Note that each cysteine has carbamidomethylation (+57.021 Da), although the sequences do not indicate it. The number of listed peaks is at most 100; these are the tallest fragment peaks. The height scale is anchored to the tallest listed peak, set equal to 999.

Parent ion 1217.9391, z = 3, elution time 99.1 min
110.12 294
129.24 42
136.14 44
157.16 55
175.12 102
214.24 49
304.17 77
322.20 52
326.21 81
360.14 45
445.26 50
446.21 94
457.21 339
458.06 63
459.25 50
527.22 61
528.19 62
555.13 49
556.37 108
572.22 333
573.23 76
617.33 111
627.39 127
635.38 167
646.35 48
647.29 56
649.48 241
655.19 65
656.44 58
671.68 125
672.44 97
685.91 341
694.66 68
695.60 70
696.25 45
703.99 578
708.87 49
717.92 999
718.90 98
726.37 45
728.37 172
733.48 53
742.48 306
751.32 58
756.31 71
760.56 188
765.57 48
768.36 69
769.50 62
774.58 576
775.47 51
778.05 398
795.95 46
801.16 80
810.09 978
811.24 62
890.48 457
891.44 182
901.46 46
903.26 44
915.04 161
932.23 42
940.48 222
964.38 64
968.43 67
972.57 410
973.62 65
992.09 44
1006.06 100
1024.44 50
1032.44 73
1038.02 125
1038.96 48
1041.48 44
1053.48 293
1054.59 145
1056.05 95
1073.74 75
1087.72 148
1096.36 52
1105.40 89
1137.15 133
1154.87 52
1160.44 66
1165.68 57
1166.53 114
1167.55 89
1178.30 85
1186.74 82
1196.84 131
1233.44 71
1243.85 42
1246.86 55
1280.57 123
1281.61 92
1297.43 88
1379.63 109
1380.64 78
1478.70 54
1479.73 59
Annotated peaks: [(110.12, "immonium H"), (129.24, "a1"), (136.14, "immonium Y"), (157.16, "y1-H2O"), (175.12, "y1"), (214.24, "b2"), (322.20, "b6(2+)"), (446.21, "y4"), (457.21, "b4"), (458.06, "b4 13C"), (527.22, "y9(2+)"), (555.13, "b5-NH3"), (572.22, "b5"), (573.23, "b5 13C"), (646.35, "y6"), (649.48, "b11(2+)"), (717.92, "b12(2+)"), (728.37, "a7"), (756.31, "b7"), (774.58, "b13(2+)"), (810.09, "b14(2+)"), (890.48, "y8"), (891.44, "y8 13C"), (903.26, "b8"), (915.04, "b16(2+)"), (972.57, "b17(2+)"), (1032.44, "b9"), (1038.02, "b18(2+)"), (1053.48, "y9"), (1054.59, "y9 13C"), (1087.72, "b19(2+)"), (1137.15, "b20(2+)"), (1160.44, "b10"), (1166.53, "y10"), (1167.55, "y10 13C"), (1178.30, "y21(2+)"), (1186.74, "b21(2+)"), (1243.85, "b22(2+)"), (1246.86, "y22(2+)"), (1280.57, "y11"), (1281.61, "y11 13C"), (1297.43, "b11"), (1379.63, "y12"), (1380.64, "y12 13C"), (1478.70, "y13"), (1479.73, "y13 13C")]
Suggested sequence: RGQDDAIM(+15.99)EQHHIAPIDMVVVNLYPFAETVAR, probability 0.99
PTMs: oxidation on M8; Formula: C160H251N45O49S2; Intensity explained: 60%; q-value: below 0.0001; Precursor neutral mass: 3650.795 Da

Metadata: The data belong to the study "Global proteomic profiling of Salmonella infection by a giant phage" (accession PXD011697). Recorded for this sample: organism: Salmonella enterica serovar Typhimurium; material: cells; medium: M9CA medium with glucose. Proteolytic enzyme: trypsin. Analysis was carried out on Orbitrap Fusion Lumos. Expect fragment mass errors of up to 0.5 m/z.